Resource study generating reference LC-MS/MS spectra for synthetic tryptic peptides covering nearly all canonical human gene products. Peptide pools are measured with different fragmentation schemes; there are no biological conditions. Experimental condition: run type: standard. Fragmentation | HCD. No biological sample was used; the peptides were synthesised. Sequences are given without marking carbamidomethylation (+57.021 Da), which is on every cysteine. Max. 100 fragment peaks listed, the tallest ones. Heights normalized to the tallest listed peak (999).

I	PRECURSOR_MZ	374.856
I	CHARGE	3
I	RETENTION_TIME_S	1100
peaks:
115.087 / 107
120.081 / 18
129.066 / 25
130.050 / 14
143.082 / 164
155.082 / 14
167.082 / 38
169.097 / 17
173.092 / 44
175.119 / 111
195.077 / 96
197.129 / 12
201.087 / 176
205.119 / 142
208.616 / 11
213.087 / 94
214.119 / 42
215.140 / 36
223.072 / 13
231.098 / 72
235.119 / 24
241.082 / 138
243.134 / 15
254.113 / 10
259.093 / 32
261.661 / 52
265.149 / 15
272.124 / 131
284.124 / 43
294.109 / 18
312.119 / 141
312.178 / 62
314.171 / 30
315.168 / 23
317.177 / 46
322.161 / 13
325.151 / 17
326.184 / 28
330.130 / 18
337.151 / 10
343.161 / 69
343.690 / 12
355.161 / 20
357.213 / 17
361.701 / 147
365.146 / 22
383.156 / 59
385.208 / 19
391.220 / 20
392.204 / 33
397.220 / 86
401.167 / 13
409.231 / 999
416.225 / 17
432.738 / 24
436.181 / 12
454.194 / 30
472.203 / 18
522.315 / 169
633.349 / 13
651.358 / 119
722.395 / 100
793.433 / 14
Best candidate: EEAAAEIPHR
Match probability: 99%
PTMs: none
Chemical formula: C47H75N15O17
Matched intensity: 86%
Backbone bonds with an ion: 8 of 9
Measured neutral mass: 1121.546 Da
Order not fixed by the main ion series: none
Peak assignments: y1 +R 175.119 | y2 +H 312.178 | y3 +P 409.231 | y3++ 205.119 | y4 +I 522.315 | y4++ 261.661 | y5 +E 651.358 | y5++ 326.184 | y6 +A 722.395 | y6++ 361.701 | y7 +A 793.433 | y7++ 397.220 | y7+++ 265.149 | y8++ +A 432.738 | b2 +EE 259.093 | b3 +A 330.130 | b4 +A 401.167 | b5 +A 472.203 | y3-H2O 391.220 | y3-NH3 392.204 | y5-H2O 633.349 | y5-H2O++ 317.177 | b2-H2O 241.082 | b3-H2O 312.119 | b4-H2O 383.156 | b5-H2O 454.194 | a2 231.098 | int AA-CO 115.087 | int AA 143.082 | int EA-CO 173.092 | int EA 201.087 | int AAA 214.119 | int EI-CO 215.140 | int PH 235.119 | int EI 243.134 | int EAA-H2O 254.113 | int EAA 272.124 | int AEI 314.171 | int EAAA 343.161 | int AAEI 385.208